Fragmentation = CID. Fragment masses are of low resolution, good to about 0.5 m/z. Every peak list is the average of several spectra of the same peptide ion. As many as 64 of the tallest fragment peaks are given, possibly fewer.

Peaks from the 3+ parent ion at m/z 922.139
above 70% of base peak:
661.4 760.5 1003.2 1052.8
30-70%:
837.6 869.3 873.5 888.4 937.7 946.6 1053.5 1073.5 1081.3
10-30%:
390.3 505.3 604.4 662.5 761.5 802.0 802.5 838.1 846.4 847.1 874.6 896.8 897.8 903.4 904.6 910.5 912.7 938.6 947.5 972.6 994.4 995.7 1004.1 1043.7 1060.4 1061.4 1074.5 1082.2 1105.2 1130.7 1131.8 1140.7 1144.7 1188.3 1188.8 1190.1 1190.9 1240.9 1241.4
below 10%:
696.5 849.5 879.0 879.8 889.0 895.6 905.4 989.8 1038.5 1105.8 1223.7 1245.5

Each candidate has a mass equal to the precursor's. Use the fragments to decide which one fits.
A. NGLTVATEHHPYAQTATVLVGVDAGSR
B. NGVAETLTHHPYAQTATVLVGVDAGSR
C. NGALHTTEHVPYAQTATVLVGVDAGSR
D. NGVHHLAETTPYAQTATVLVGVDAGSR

A (NGLTVATEHHPYAQTATVLVGVDAGSR). Series b and y, matched ions: 26 for A, 22 for B, 21 for C and 22 for D.

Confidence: secure
Assignments: {"1003.2": "b19++", "661.4": "y7", "1052.8": "b20++", "760.5": "y8", "873.5": "y9", "937.7": "b18-H2O++", "1081.3": "b21++", "946.6": "b18++", "1073.5": "y11", "837.6": "b16-H2O++", "846.4": "b16++", "1188.3": "b23++", "874.6": "y9 iso1", "1240.9": "y24++", "390.3": "y4", "1140.7": "y22++ or b11-NH3", "1130.7": "b22++", "662.5": "y7 iso1", "604.4": "y6", "761.5": "y8 iso1", "802.0": "b15-H2O++", "972.6": "y10", "1190.1": "y23++", "505.3": "y5", "1074.5": "y11 iso1", "1144.7": "y12", "1105.2": "y21++", "1223.7": "b24++", "696.5": "b13++"}